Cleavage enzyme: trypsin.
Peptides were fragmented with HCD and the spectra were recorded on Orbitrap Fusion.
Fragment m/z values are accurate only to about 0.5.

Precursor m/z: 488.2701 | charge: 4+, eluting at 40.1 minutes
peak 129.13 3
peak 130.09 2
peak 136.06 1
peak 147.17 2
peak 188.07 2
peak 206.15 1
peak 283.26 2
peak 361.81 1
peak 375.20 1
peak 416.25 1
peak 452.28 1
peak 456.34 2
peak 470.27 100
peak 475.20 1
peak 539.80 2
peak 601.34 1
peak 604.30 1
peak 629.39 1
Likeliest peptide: AERVHELN(+0.98)EEIGKLLAK (prob. 0.25) / AERVHELNEEIGKLLAK with an M+1 precursor (prob. 0.25) / none of these (prob. 0.50)
Precursor neutral mass: 1949.051 Da
Ion assignments (top candidate): y_1-H2O (129.13)